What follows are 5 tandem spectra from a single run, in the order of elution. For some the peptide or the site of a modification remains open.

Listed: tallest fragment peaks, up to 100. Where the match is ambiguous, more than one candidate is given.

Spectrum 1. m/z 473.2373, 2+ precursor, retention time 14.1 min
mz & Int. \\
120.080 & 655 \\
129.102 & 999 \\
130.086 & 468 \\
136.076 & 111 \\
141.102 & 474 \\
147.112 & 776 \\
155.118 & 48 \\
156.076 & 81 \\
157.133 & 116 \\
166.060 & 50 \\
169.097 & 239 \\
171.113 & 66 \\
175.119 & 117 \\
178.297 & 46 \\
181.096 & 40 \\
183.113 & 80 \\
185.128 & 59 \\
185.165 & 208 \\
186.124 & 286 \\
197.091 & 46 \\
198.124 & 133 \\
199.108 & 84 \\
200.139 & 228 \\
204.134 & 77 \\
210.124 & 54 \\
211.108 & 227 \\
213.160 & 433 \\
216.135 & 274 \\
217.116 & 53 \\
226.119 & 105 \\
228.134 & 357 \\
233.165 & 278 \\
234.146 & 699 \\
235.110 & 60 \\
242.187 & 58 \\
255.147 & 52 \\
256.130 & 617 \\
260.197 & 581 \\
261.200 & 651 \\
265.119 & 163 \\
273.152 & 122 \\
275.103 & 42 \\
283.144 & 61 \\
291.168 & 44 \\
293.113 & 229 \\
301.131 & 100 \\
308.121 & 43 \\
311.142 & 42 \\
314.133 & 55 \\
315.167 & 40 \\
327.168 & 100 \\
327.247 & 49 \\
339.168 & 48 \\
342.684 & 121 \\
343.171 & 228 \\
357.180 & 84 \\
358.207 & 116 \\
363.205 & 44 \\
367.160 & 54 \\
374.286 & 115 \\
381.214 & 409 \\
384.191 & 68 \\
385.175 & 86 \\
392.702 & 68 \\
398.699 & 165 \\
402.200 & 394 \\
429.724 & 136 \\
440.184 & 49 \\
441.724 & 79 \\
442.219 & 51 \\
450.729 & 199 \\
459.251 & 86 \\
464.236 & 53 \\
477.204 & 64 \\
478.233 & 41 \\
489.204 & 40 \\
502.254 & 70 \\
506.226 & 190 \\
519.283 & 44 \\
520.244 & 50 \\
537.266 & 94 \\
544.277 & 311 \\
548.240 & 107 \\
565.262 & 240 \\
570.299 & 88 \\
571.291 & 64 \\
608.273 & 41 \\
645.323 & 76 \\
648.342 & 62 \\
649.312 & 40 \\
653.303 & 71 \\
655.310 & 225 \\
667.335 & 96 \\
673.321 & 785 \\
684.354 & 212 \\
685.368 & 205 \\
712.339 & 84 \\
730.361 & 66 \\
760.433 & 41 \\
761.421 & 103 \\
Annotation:
| m/z | ion |
|---|---|
| 147.112 | y1 +K |
| 234.146 | y2 +S |
| 381.214 | y3 +F |
| 544.277 | y4 +Y |
| 673.321 | y5 +E |
| 429.724 | y6++ +K(cam) |
| 273.152 | b2 +SK(cam) |
| 402.200 | b3 +E |
| 565.262 | b4 +Y |
| 712.339 | b5 +F |
| 129.102 | y1-H2O |
| 130.086 | y1-NH3 |
| 216.135 | y2-H2O |
| 217.116 | y2-NH3 |
| 363.205 | y3-H2O |
| 655.310 | y5-H2O |
| 255.147 | b2-H2O |
| 256.130 | b2-NH3 |
| 384.191 | b3-H2O |
| 385.175 | b3-NH3 |
| 548.240 | b4-NH3 |
| 537.266 | a4 |
| 464.236 | parent-H2O++ |
| 440.184 | internal EYF |
| 478.233 | internal K(cam)EY |
| 120.080 | immonium F |
| 136.076 | immonium Y |
Likeliest peptide: SK(cam)EYFSK
Confidence: 70%
Not ruled out: something else (confidence 30%)

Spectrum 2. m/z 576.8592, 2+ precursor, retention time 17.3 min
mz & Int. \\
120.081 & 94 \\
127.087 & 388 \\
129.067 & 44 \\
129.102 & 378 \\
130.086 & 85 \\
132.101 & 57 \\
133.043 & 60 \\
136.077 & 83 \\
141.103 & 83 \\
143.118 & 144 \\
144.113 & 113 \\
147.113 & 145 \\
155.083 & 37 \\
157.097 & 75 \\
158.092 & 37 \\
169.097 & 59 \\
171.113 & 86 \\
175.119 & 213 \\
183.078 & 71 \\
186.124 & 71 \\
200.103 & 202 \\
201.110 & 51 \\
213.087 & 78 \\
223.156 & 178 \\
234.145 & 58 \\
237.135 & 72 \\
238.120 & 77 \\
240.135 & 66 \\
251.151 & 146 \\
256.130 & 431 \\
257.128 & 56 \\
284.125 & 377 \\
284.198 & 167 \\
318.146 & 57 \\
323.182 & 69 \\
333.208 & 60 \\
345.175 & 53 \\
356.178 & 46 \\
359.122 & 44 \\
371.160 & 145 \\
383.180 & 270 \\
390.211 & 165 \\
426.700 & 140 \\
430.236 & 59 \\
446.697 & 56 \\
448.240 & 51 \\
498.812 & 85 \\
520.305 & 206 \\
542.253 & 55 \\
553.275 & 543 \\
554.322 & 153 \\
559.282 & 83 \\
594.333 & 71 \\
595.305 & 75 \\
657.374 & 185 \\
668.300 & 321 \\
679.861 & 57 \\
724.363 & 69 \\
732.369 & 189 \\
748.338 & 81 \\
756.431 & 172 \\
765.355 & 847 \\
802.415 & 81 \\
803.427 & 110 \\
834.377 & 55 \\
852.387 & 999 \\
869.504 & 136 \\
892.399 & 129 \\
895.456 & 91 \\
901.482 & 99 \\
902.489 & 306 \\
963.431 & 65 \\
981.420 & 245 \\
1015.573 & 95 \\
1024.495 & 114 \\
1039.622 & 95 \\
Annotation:
| m/z | ion |
|---|---|
| 147.113 | y1 +K |
| 234.145 | y2 +S |
| 520.305 | y4 +K(cam)T |
| 657.374 | y5 +H |
| 756.431 | y6 +V |
| 869.504 | y7 +I |
| 1039.622 | y9 +GL |
| 171.113 | b2 +IG |
| 284.198 | b3 +L |
| 129.102 | y1-H2O |
| 130.086 | y1-NH3 |
| 143.118 | a2 |
Likeliest peptide: IGLIVHK(cam)TSK
Confidence: 40%
Not ruled out: something else (confidence 60%)

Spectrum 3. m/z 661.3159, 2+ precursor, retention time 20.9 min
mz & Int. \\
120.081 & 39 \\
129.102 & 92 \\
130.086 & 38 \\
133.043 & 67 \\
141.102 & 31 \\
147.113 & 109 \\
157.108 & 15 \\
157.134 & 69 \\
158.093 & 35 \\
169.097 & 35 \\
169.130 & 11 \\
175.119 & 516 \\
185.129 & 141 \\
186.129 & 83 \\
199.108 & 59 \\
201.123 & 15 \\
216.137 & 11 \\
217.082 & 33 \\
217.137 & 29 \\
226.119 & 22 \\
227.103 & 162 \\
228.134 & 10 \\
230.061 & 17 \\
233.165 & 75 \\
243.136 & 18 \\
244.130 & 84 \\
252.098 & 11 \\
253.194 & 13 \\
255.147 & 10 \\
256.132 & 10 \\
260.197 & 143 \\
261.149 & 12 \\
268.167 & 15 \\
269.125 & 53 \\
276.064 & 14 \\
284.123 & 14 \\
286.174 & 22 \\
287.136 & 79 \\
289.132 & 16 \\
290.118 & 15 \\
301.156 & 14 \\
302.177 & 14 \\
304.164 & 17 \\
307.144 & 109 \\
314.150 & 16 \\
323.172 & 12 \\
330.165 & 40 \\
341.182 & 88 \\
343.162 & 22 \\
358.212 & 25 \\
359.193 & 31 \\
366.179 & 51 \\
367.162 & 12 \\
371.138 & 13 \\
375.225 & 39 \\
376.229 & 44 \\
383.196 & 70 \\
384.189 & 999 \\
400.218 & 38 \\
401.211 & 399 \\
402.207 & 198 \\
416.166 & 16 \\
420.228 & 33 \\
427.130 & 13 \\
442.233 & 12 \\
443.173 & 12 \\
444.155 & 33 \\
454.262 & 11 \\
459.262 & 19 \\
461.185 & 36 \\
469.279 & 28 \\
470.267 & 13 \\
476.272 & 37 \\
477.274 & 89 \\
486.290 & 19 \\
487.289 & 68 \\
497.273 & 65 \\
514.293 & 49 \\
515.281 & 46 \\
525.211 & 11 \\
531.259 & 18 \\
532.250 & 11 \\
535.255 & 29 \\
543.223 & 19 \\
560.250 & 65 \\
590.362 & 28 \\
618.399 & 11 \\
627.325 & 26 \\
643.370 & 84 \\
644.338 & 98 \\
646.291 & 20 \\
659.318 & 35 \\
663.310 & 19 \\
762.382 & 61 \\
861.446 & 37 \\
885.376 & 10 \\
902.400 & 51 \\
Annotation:
| m/z | ion |
|---|---|
| 147.113 | y1 +K |
| 307.144 | y2 +C(cam) |
| 420.228 | y3 +L |
| 535.255 | y4 +D |
| 663.310 | y5 +Q |
| 762.382 | y6 +V |
| 861.446 | y7 +V |
| 276.064 | b2 +C(cam)D |
| 461.185 | b3 +K(cam) |
| 560.250 | b4 +V |
| 659.318 | b5 +V |
| 330.165 | b5++ |
| 902.400 | b7 +QD |
| 129.102 | y1-H2O |
| 130.086 | y1-NH3 |
| 289.132 | y2-H2O |
| 290.118 | y2-NH3 |
| 646.291 | y5-NH3 |
| 515.281 | y8-NH3++ |
| 443.173 | b3-H2O |
| 444.155 | b3-NH3 |
| 543.223 | b4-NH3 |
| 885.376 | b7-NH3 |
| 133.043 | a1 |
Likeliest peptide: C(cam)DK(cam)VVQDLC(cam)K
Confidence: 90%
Modified residues: carbamidomethylation on C1, carbamidomethylation on K3 and carbamidomethylation on C9
Molecular formula: C53H92N16O19S2
Share of listed intensity explained: 18%
Cleavages seen: 8 of 9
Taxon: Mus musculus
Stretches of unproven order: C1-D2

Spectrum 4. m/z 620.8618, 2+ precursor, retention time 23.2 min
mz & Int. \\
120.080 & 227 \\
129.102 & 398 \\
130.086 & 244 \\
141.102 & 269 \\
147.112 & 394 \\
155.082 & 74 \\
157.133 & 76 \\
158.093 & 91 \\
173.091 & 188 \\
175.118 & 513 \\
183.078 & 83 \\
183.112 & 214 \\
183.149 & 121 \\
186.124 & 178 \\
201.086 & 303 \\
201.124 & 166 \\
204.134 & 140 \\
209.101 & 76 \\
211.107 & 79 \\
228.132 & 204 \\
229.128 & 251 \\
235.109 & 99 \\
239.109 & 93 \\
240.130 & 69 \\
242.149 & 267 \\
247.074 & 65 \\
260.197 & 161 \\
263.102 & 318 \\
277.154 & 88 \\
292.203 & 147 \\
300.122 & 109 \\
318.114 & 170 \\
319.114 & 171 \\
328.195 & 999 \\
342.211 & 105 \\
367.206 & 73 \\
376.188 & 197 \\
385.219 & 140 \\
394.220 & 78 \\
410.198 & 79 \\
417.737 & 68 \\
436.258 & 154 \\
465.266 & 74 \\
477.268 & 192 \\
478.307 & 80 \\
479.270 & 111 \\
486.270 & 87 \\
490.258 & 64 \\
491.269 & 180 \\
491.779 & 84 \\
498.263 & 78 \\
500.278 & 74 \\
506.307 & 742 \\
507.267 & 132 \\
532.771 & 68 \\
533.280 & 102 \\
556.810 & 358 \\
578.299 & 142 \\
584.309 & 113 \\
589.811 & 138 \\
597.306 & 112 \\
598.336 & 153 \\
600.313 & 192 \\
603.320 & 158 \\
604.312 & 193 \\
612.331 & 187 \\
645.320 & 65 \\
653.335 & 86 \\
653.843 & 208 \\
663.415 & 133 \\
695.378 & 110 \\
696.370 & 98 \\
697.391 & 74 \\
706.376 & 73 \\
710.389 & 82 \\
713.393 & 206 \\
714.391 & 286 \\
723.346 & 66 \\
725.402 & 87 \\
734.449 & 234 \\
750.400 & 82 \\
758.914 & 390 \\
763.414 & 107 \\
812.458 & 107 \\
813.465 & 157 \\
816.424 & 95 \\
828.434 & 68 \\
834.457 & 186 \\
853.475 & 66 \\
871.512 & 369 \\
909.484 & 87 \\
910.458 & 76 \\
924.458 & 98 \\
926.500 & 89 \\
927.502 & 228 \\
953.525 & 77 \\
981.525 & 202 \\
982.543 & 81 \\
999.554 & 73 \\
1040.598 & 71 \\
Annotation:
| m/z | ion |
|---|---|
| 147.112 | y1 +K |
| 260.197 | y2 +L |
| 478.307 | y4 +AF |
| 663.415 | y5 +K(cam) |
| 734.449 | y6 +A |
| 871.512 | y7 +H |
| 436.258 | y7++ |
| 999.554 | y8 +Q |
| 242.149 | b3 +GAL |
| 507.267 | b5 +QH |
| 578.299 | b6 +A |
| 763.414 | b7 +K(cam) |
| 834.457 | b8 +A |
| 417.737 | b8++ |
| 981.525 | b9 +F |
| 491.269 | b9++ |
| 129.102 | y1-H2O |
| 130.086 | y1-NH3 |
| 982.543 | y8-NH3 |
| 491.779 | y8-NH3++ |
| 479.270 | a5 |
| 953.525 | a9 |
| 328.195 | internal AK(cam)A |
| 394.220 | internal HAK(cam) |
| 120.080 | immonium F |
Likeliest peptide: GALQHAK(cam)AFLK
Confidence: 90%
Modified residues: carbamidomethylation on K7
Molecular formula: C57H93N17O14
Share of listed intensity explained: 32%
Cleavages seen: 8 of 10
Taxon: Mus musculus
Stretches of unproven order: G1-L3

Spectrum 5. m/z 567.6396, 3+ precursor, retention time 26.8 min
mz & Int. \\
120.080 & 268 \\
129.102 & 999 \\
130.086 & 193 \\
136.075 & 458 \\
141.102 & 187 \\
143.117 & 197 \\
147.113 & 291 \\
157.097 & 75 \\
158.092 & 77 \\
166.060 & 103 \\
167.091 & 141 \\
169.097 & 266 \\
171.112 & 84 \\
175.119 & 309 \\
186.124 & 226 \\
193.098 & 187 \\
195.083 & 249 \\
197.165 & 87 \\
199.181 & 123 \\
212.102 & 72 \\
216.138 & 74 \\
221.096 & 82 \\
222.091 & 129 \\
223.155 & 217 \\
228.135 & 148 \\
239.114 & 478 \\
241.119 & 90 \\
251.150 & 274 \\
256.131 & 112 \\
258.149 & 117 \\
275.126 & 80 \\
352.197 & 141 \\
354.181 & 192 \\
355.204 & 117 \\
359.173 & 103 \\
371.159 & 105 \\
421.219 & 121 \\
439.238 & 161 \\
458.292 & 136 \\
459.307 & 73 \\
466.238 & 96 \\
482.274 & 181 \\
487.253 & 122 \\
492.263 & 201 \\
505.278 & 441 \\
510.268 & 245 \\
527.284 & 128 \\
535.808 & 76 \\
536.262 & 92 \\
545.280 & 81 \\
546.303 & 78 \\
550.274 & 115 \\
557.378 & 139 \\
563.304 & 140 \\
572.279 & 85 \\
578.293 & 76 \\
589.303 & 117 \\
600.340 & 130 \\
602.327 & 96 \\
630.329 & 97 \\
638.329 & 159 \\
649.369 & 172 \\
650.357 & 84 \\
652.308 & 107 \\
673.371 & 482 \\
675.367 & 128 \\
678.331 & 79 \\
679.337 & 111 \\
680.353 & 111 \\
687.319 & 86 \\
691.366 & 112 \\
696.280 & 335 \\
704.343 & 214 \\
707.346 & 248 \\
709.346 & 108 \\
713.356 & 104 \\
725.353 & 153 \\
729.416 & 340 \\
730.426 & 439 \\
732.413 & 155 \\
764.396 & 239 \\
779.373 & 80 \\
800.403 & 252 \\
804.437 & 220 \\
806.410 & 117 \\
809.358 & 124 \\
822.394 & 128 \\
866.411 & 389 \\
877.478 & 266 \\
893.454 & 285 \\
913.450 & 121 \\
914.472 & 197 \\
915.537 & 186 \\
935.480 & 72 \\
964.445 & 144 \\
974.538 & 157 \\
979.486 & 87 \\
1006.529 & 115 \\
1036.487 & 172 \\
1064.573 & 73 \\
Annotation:
| m/z | ion |
|---|---|
| 147.113 | y1 +K |
| 649.369 | y5 |
| 764.396 | y6 +D |
| 877.478 | y7 +L |
| 251.150 | b2 +HL |
| 352.197 | b3 +T |
| 510.268 | b5 +SA |
| 638.329 | b6 +Q |
| 725.353 | b7 +S |
| 129.102 | y1-H2O |
| 130.086 | y1-NH3 |
| 421.219 | b4-H2O |
| 707.346 | b7-H2O |
| 354.181 | b7-H2O++ |
| 806.410 | b8-H2O |
| 223.155 | a2 |
| 482.274 | a5 |
| 487.253 | internal DSK(cam)V |
Likeliest peptide: HLTSAQSVLDSK(cam)VMK
Confidence: 70%
Not ruled out: something else (confidence 30%)

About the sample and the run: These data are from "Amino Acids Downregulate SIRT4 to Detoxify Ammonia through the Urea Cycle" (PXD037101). The sample originates from Mus musculus. Experimental condition: material: liver; extract: carbamyl-lysine peptide immunoenrichment. The digest was prepared with trypsin. The peptide ions were fragmented by HCD; the mass spectrometer was Orbitrap Fusion Lumos.